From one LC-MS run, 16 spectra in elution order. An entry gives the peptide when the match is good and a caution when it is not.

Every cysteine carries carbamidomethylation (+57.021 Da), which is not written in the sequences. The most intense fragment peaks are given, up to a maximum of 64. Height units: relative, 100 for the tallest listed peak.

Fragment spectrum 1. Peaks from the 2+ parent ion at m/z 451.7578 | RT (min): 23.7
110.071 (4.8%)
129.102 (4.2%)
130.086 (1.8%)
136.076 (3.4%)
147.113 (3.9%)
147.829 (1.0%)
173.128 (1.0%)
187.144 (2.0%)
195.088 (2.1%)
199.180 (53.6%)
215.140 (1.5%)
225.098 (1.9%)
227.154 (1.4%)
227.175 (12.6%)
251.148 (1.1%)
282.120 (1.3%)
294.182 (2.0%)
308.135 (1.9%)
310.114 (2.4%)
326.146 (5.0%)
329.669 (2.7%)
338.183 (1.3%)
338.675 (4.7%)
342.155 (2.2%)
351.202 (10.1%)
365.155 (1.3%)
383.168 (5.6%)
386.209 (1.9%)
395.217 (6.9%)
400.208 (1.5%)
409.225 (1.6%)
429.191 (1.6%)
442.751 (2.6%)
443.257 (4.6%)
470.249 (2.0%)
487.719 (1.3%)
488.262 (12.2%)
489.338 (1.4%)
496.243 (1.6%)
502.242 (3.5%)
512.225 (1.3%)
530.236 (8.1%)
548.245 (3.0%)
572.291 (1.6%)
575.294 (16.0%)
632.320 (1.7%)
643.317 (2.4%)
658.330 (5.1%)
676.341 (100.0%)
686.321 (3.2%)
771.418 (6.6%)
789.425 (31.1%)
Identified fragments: -
Likeliest peptide: no confident match

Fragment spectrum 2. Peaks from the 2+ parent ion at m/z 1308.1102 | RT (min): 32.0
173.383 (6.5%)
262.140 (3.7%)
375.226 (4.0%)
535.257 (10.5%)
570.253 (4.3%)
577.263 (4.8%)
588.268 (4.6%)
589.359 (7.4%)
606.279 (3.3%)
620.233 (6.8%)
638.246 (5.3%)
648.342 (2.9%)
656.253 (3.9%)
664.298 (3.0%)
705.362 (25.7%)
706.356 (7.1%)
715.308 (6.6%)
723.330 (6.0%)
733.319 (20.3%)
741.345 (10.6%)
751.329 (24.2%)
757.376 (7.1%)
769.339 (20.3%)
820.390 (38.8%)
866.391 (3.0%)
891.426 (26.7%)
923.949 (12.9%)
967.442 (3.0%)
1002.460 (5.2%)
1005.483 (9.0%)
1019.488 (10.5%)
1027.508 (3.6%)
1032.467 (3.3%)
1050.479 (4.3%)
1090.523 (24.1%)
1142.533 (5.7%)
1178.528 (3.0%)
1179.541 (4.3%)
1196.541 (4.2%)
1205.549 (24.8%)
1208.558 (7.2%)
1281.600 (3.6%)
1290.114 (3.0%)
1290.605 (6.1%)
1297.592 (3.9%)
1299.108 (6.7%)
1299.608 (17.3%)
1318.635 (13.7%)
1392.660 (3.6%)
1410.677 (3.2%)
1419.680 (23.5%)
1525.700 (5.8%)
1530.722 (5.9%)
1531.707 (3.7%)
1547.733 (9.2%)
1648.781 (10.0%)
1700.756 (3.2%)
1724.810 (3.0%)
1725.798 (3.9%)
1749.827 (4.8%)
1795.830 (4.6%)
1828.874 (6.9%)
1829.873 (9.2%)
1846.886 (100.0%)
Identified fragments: -
Likeliest peptide: not identified
Several fragments fit a peptide of similar m/z: LSGSSSSYPTTQTLDAQANGLCLDK (2+, m/z 1307.62): y2 262.140, y3 375.226, y4 535.257, y5 648.342, y6 705.362, b8 769.339, b9 866.391, b10 967.442, b12 1196.541, b13 1297.592, b14 1410.677, b15 1525.700, b18 1795.830

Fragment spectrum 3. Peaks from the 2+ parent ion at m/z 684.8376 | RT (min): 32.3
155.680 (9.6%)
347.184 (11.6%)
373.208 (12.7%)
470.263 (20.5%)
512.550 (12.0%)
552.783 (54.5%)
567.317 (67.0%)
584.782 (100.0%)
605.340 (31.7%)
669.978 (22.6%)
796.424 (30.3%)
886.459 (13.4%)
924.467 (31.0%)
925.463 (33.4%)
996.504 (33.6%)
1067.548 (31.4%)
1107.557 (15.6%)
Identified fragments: -
Likeliest peptide: unassigned
Several fragments fit a peptide of similar m/z: TSIAAEASAPPPEK (2+, m/z 684.85): b4 373.208, y4 470.263, y5 567.317, y8 796.424, y9 925.463, b11 996.504

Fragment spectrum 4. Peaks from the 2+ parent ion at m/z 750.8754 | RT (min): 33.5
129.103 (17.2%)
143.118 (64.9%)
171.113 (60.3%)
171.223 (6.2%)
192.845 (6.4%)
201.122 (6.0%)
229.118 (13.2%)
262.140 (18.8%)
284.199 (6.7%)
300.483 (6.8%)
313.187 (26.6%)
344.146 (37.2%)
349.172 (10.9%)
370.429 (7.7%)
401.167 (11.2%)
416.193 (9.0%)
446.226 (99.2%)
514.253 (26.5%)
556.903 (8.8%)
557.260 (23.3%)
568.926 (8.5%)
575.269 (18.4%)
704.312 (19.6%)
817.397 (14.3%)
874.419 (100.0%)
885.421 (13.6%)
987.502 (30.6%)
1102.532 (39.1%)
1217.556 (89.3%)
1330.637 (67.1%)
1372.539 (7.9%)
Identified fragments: -
Likeliest peptide: no peptide assigned

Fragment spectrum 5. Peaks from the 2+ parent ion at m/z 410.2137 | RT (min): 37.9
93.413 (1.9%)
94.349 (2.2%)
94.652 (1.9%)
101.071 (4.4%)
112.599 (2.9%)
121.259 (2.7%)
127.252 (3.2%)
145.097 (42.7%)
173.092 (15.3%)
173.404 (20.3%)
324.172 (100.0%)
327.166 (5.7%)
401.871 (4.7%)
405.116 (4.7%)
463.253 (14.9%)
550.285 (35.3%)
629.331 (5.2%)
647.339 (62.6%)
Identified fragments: -
Likeliest peptide: no confident match

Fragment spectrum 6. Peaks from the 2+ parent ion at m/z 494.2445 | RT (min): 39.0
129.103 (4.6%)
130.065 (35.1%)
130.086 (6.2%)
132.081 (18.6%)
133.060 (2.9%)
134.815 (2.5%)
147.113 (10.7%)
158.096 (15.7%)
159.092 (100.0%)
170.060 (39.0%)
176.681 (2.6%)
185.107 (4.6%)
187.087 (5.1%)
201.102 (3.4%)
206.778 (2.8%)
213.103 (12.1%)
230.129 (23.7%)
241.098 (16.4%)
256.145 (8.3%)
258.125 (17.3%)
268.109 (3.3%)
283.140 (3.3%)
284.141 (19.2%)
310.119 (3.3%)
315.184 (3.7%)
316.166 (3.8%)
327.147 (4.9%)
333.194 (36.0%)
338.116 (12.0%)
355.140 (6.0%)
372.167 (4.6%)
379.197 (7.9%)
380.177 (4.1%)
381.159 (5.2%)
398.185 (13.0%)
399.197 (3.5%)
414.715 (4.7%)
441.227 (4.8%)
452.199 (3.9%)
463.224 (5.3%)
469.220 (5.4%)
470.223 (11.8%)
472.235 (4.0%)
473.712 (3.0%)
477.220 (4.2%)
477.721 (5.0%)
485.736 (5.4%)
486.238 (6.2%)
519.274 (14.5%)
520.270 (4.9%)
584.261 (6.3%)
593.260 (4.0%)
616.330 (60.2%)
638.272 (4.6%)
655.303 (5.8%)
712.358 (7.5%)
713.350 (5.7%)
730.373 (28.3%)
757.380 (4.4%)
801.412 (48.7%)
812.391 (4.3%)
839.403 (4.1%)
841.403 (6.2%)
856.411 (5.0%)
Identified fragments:
m/z 147.113: y1 +K
m/z 333.194: y2 +W
m/z 519.274: y3 +W
m/z 616.330: y4 +P
m/z 730.373: y5 +N
m/z 801.412: y6 +A
m/z 258.125: b2 +WA
m/z 372.167: b3 +N
m/z 469.220: b4 +P
m/z 655.303: b5 +W
m/z 129.103: y1-H2O
m/z 130.086: y1-NH3
m/z 315.184: y2-H2O
m/z 316.166: y2-NH3
m/z 713.350: y5-NH3
m/z 355.140: b3-NH3
m/z 452.199: b4-NH3
m/z 638.272: b5-NH3
m/z 230.129: a2
m/z 441.227: a4
m/z 485.736: parent-NH3²⁺
m/z 256.145: PW-CO internal
m/z 283.140: ANP internal
m/z 284.141: PW internal
m/z 398.185: NPW internal
m/z 470.223: PWW internal
m/z 584.261: NPWW internal
m/z 159.092: imm W
m/z 486.238: parent-NH3²⁺ 13C
Likeliest peptide: WANPWWK
Estimated confidence: 0.98
Formula: C51H62N12O9
Precursor mass error: -1.8 ppm

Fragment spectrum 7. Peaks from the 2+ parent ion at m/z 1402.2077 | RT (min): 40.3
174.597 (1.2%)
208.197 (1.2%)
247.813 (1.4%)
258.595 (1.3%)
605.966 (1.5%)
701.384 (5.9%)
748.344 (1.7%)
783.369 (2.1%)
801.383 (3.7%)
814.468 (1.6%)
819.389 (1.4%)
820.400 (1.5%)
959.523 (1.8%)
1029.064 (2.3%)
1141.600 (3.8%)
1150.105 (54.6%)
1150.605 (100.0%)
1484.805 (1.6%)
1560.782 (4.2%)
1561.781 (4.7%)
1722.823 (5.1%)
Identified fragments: -
Likeliest peptide: no peptide assigned

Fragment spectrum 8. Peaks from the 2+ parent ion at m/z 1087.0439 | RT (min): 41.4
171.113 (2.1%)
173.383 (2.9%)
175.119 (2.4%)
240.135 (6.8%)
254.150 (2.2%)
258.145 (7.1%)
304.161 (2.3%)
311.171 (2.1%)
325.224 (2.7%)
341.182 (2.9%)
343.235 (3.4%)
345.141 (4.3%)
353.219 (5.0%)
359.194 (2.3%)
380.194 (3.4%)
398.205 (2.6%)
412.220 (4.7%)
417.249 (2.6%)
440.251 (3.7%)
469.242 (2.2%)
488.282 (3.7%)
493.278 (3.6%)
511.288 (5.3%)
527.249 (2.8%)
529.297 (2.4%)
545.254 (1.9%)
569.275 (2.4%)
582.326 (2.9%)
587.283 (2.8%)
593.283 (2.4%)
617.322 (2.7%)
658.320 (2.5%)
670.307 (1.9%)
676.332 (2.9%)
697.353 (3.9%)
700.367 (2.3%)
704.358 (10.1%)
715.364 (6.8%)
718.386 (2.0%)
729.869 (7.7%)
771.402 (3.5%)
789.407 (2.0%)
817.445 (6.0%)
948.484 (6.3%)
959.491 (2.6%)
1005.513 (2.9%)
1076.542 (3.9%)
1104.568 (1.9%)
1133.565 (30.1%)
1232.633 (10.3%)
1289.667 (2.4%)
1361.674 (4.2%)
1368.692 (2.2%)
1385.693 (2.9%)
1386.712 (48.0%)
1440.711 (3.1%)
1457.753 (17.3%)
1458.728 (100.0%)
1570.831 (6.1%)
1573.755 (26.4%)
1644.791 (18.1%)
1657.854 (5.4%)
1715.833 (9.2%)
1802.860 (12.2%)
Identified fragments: -
Likeliest peptide: not identified

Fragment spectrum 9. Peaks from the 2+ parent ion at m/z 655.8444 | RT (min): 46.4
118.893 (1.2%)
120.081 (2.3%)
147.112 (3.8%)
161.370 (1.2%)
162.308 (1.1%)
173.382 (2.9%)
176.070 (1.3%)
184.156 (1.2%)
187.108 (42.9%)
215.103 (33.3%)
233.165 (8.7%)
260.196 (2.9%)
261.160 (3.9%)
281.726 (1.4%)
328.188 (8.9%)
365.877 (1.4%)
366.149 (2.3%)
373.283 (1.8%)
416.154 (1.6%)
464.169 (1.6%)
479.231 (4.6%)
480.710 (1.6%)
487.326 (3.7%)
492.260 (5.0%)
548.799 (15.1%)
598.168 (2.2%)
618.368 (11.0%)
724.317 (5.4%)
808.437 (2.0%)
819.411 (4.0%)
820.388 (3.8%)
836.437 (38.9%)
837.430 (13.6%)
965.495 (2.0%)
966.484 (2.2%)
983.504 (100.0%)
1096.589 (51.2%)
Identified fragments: -
Likeliest peptide: not identified

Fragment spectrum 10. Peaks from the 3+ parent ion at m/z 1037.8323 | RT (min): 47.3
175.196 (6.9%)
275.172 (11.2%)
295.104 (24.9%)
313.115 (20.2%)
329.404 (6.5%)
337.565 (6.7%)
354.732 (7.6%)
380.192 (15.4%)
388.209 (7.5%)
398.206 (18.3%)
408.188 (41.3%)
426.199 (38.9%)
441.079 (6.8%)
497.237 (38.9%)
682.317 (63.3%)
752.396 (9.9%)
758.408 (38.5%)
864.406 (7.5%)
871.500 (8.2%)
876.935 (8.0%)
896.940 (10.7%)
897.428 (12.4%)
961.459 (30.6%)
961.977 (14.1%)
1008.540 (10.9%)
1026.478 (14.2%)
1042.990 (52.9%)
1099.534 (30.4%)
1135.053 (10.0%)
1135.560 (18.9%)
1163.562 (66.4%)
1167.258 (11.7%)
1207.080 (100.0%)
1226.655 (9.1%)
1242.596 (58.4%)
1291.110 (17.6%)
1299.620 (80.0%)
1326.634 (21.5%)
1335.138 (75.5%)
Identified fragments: -
Likeliest peptide: no reliable match

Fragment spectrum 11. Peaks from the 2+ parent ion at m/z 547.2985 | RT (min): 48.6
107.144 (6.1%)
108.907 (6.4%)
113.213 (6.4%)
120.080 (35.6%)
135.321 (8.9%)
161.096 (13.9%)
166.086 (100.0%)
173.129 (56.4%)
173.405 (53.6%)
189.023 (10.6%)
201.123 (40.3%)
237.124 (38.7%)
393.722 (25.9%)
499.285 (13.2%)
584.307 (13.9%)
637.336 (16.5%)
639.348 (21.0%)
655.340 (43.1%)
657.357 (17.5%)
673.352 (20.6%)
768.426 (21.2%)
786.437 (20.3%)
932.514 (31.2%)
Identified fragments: -
Likeliest peptide: no reliable match

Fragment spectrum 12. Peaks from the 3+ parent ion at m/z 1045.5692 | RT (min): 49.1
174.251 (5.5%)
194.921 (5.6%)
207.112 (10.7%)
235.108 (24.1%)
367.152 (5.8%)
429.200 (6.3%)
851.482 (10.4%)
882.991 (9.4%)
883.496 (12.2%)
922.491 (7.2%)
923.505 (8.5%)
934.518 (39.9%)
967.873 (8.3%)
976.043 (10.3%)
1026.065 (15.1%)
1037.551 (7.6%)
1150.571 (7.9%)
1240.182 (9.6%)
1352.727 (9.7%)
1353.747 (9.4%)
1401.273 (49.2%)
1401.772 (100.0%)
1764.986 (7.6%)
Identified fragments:
m/z 1764.986: y16
m/z 882.991: y16²⁺
m/z 976.043: y17²⁺ +W
m/z 1352.727: y25²⁺
m/z 1401.273: y26²⁺ +P
m/z 934.518: y26³⁺
m/z 235.108: b2 +SF
m/z 207.112: a2
m/z 883.496: y16²⁺ 13C
m/z 1401.772: y26²⁺ 13C
Likeliest peptide: SFVPGGLAGWIVWPKPEPLASLENTIEVK
Estimated confidence: 0.60

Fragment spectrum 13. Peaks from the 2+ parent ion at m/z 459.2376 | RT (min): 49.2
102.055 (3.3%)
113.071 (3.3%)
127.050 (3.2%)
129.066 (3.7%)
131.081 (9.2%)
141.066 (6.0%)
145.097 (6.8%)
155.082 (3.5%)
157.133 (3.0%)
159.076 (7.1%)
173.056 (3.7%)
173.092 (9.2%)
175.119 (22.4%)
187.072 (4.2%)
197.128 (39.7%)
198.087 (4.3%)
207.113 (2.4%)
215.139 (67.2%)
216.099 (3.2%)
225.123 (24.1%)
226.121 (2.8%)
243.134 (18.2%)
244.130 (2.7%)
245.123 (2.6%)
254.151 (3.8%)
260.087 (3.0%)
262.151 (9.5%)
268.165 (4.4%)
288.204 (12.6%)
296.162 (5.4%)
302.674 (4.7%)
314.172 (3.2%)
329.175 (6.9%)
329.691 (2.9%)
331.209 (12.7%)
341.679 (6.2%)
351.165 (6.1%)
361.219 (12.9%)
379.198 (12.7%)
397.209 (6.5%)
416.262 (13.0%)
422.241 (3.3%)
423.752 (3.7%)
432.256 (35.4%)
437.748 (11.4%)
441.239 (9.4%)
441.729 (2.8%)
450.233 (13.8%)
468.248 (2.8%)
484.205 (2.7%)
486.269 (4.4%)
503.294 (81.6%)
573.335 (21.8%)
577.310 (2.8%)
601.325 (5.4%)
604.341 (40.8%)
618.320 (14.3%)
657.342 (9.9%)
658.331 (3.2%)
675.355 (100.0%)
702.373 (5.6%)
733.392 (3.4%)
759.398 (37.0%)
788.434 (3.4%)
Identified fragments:
m/z 175.119: y1 +R
m/z 288.204: y2 +I
m/z 416.262: y3 +Q
m/z 503.294: y4 +S
m/z 618.320: y5 +D
m/z 788.434: y7 +LG
m/z 243.134: b2 +EL
m/z 486.269: y4-NH3
m/z 225.123: b2-H2O
m/z 484.205: b5-H2O
m/z 102.055: a1
m/z 215.139: a2
m/z 450.233: parent-H2O²⁺
m/z 173.056: GD internal
m/z 198.087: SQ-H2O internal
m/z 216.099: SQ internal
m/z 260.087: GDS internal
Likeliest peptide: ELGDSQIR
Estimated confidence: 0.98
Formula: C37H64N12O15
Precursor mass error: -0.8 ppm
Likely co-fragmented peptide: ELATAAVSR (2+, m/z 459.26): y2 262.151, b3 314.172, y3 361.219, y4 432.256, y6 604.341

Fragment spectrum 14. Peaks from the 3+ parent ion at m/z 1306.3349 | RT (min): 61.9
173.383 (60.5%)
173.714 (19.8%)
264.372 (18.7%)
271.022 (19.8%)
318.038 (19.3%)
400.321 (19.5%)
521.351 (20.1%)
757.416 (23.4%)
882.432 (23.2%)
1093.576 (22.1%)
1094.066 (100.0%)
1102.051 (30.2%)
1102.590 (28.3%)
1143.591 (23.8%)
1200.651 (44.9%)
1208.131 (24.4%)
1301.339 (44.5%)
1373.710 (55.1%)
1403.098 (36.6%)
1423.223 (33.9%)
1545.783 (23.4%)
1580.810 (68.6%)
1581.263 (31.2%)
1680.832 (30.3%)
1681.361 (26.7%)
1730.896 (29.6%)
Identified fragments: -
Likeliest peptide: no peptide assigned

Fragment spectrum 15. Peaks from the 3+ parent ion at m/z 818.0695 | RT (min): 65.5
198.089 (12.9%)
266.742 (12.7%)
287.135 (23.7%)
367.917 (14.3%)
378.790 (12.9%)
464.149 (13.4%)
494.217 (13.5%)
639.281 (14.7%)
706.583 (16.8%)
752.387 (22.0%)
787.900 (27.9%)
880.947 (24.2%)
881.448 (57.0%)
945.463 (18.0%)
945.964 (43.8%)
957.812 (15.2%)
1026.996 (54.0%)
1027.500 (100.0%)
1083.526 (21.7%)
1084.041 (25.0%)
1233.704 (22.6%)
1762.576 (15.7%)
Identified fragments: -
Likeliest peptide: unidentified

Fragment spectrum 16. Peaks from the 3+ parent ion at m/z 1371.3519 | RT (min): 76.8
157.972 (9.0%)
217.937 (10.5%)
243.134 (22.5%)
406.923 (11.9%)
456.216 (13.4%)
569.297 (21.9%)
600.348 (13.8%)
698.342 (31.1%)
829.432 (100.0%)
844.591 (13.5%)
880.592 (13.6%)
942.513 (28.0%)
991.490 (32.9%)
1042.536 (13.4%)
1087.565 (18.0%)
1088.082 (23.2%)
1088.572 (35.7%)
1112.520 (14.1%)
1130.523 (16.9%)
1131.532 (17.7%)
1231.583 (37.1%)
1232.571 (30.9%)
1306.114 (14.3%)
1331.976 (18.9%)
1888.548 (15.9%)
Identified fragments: -
Likeliest peptide: none found

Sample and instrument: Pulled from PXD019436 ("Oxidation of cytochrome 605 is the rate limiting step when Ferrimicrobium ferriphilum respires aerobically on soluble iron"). Organism: Ferrimicrobium acidiphilum DSM 19497. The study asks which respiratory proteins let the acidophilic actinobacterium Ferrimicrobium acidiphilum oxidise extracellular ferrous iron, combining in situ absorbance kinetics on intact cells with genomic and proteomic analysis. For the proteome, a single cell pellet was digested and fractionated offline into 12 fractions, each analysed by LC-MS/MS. Sample conditions: strain: DSM 19497; material: cells. Peptides were generated by digestion with trypsin. MS/MS on Orbitrap Fusion, fragmentation by HCD.